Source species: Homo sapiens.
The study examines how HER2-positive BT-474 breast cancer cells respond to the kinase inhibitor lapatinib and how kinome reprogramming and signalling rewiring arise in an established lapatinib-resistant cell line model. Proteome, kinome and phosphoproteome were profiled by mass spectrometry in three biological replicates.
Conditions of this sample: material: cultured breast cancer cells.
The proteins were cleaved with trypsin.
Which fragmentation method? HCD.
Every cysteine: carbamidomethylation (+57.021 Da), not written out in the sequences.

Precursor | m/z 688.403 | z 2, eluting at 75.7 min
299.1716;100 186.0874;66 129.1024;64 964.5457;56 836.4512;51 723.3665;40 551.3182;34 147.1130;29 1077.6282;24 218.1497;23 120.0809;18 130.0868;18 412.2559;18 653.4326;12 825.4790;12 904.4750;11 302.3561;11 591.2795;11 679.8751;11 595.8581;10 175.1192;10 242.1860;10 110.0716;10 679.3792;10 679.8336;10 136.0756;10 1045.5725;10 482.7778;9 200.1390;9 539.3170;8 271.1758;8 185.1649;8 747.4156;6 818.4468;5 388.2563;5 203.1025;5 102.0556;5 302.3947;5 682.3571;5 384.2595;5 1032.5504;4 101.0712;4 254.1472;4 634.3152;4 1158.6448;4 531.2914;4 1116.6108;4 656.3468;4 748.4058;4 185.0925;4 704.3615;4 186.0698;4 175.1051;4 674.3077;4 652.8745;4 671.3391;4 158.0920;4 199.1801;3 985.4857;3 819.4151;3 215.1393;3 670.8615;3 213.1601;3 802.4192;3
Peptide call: ANLIKLGDYGLAK
Posterior probability: 99%
Other possibilities: none found
Mods: none; Calculated monoisotopic mass: 1374.7871 Da; Bonds covered: 11 of 12; Source protein: Serine/threonine-protein kinase Nek9 (NEK9, Q8TD19)
Assigned peaks:
299.1716;100[b3+] 186.0874;66[b2+] 129.1024;64[y1-H2O+] 964.5457;56[y9+] 836.4512;51[y8+] 723.3665;40[y7+] 551.3182;34[y5+] 147.1130;29[y1+] 1077.6282;24[y10+] 218.1497;23[y2+] 120.0809;18[?] 130.0868;18[y1-NH3+] 412.2559;18[b4+] 653.4326;12[b6+] 825.4790;12[b8+] 904.4750;11[?] 302.3561;11[?] 591.2795;11[?] 679.8751;11[?] 595.8581;10[y11++] 175.1192;10[?] 242.1860;10[int IK] 110.0716;10[?] 679.3792;10[?] 679.8336;10[?] 136.0756;10[Y immonium] 1045.5725;10[b10+] 482.7778;9[y9++] 200.1390;9[y2-H2O+] 539.3170;8[y10++] 271.1758;8[a3+] 185.1649;8[?] 747.4156;6[?] 818.4468;5[y8-H2O+] 388.2563;5[y4+] 203.1025;5[?] 102.0556;5[?] 302.3947;5[?] 682.3571;5[?] 384.2595;5[a4+] 1032.5504;4[?] 101.0712;4[?] 254.1472;4[?] 634.3152;4[?] 1158.6448;4[b11+] 531.2914;4[?] 1116.6108;4[?] 656.3468;4[?] 748.4058;4[?] 185.0925;4[?] 704.3615;4[?] 186.0698;4[?] 175.1051;4[?] 674.3077;4[?] 652.8745;4[y12++] 671.3391;4[?] 158.0920;4[a2+] 199.1801;3[?] 985.4857;3[?] 819.4151;3[y8-NH3+] 215.1393;3[?] 670.8615;3[?] 213.1601;3[?] 802.4192;3[?]